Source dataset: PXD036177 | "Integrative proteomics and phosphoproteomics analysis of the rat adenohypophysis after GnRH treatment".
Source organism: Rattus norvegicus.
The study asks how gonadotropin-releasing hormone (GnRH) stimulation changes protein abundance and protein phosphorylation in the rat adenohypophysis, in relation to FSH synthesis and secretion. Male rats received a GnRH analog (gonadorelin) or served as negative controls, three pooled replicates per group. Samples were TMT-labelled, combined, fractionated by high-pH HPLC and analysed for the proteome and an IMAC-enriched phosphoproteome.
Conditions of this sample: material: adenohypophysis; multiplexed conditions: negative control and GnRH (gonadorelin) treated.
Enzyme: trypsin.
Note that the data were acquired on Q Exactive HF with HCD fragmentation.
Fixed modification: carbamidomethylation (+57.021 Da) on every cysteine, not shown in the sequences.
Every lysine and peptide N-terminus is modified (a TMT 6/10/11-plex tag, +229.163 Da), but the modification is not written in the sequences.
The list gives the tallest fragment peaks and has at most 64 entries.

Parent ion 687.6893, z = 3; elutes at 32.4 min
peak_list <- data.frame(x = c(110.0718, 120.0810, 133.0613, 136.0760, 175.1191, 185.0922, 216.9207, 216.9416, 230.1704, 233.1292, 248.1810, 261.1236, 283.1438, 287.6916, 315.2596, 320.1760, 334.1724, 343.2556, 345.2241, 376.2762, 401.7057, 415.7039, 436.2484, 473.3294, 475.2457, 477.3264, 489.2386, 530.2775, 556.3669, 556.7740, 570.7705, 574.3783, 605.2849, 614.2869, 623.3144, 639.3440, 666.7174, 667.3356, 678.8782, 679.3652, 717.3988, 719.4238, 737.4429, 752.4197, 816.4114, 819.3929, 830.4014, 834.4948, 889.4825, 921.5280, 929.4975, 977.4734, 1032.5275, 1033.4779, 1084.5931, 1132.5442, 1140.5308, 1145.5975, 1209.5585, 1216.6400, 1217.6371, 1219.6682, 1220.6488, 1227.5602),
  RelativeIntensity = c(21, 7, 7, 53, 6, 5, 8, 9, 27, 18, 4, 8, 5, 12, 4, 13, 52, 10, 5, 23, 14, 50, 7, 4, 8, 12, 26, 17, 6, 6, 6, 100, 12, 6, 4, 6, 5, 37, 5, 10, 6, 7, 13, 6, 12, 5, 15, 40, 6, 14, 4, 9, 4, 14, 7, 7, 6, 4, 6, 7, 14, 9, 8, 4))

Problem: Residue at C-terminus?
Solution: Lysine (K).

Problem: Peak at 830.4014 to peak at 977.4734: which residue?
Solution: The peaks are 147.0720 apart, matching phenylalanine (F) with residue mass 147.0684.

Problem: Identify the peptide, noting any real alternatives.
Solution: EGNHYFYSPYPTK (prob. 0.99)

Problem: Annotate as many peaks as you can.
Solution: [(110.0718, "immonium H"), (120.0810, "immonium F"), (136.0760, "immonium Y"), (185.0922, "internal-SP"), (230.1704, "tag ion"), (233.1292, "internal-PY-CO"), (261.1236, "internal-PY"), (287.6916, "y3++"), (334.1724, "b4++"), (376.2762, "y1+"), (415.7039, "b5++"), (477.3264, "y2+"), (489.2386, "b6++"), (530.2775, "b3+"), (556.3669, "y3-H2O+"), (570.7705, "b7++"), (574.3783, "y3+"), (605.2849, "b8-H2O++"), (614.2869, "b8++"), (639.3440, "a4+"), (667.3356, "b4+"), (719.4238, "y4-H2O+"), (737.4429, "y4+"), (830.4014, "b5+"), (834.4948, "y5+"), (921.5280, "y6+"), (977.4734, "b6+"), (1084.5931, "y7+"), (1140.5308, "b7+"), (1209.5585, "b8-H2O+"), (1227.5602, "b8+")]

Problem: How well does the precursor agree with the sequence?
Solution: Against the calculated m/z of 687.6876, the error is +2.5 ppm.